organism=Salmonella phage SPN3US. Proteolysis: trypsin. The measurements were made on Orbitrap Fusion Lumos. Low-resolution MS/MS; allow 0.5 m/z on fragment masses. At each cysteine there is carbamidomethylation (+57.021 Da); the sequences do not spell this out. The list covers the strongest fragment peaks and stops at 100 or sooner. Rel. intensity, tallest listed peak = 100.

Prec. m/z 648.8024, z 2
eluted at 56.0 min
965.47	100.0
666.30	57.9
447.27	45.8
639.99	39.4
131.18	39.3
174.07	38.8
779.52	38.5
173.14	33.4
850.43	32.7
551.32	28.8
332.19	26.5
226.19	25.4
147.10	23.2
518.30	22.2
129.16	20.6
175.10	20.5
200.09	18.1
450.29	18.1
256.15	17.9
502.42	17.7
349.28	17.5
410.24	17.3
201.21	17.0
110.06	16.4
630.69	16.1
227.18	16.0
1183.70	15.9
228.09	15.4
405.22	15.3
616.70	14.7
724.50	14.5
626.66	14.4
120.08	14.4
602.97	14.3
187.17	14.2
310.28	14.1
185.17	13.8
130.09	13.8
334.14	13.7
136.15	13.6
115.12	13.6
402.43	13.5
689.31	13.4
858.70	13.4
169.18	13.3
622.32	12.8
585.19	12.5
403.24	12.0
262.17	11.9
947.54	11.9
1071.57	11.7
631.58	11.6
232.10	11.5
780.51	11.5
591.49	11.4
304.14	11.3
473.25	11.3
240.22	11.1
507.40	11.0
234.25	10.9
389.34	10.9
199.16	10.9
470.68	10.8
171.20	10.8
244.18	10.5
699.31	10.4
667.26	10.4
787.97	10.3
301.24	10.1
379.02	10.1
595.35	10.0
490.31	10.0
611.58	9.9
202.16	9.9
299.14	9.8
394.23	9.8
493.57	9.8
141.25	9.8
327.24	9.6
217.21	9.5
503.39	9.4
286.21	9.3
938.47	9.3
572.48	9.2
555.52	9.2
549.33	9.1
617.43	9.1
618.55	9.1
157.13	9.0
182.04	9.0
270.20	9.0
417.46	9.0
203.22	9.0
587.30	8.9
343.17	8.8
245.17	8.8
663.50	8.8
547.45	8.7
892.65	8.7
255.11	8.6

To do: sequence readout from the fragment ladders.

With a charge of 2+, the precursor at m/z 648.8024 amounts to 1295.590 Da as a neutral molecule.

Series: y; read from: C-terminus; start: water plus a proton (19.018):
y1 147.10: +128.08 = K/Q
y2 262.17: +115.07 = D
y3 349.28: +87.11 = S
y4 450.29: +101.01 = T
y5 551.32: +101.03 = T
y6 666.30: +114.98 = D
y7 779.52: +113.22 = L/I
y8 850.43: +70.91 = A
y9 965.47: +115.04 = D
y 1183.70: +218.23 = possibly A + F, or A + M(+15.99), or M + S (order not shown)
Gap from the last y ion to MH+: 112.90 = L/I

From a start of one proton (1.007), the b ions read from the N-terminal end:
b 332.19: +331.18 = a stretch of undetermined residues
b 447.27: +115.08 = D
b 518.30: +71.03 = A

Sequence with mass gaps: L(218.23 Da)DALDTTSD(K/Q). Leu and Ile weigh the same, so both are written L.

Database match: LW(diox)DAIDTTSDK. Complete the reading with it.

- W(diox): calculated 218.069, observed 218.23
The peptide's calculated mass is 1295.588 Da.

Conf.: 90%
Peak annotations: y9 (965.47); y6 (666.30); b3 (447.27); p-H2O 2+ (639.99); y7 (779.52); y8 (850.43); y5 (551.32); b2 (332.19); y1 (147.10); b4 (518.30); y1-H2O (129.16); y4 (450.29); y3 (349.28); y10 (1183.70); y2 (262.17); y7 13C (780.51); a2 (304.14); y2-H2O (244.18); y6 13C (667.26); a4 (490.31)